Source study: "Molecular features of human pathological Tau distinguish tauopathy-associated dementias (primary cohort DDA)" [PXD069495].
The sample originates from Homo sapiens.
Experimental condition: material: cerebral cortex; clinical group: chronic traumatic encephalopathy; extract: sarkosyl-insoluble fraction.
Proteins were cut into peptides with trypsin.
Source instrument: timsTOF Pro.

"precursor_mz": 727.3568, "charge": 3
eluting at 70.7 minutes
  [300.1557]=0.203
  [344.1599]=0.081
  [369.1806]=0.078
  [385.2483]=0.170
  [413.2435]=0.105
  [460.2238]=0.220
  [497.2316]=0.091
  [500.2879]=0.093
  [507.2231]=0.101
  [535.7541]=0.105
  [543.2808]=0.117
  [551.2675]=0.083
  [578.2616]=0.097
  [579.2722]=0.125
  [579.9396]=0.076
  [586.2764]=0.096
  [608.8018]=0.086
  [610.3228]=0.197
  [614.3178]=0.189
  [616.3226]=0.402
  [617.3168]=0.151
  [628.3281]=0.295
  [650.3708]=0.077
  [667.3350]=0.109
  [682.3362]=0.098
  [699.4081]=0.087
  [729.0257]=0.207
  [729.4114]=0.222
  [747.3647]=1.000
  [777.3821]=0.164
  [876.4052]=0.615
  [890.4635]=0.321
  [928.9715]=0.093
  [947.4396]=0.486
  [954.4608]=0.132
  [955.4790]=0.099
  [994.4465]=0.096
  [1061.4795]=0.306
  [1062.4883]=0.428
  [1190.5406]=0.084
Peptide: IADISQVYTQNAEMRPLGC[+71.0371]
Estimated probability: 0.99
Elemental formula: C92H150N26O31S2; Explained intensity: 56%; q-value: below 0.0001; Species: Homo sapiens; Neutral mass: 2179.049 Da; Specificity: one end was not made by the enzyme
Peak annotations:
b3: 300.1557
b4: 413.2435
y4: 460.2238
int YTQN: 507.2231
y10-H2O^2: 586.2764
b6-H2O: 610.3228
y5: 616.3226
b6: 628.3281
y6: 747.3647
y7: 876.4052
b8: 890.4635
y8: 947.4396
y9: 1061.4795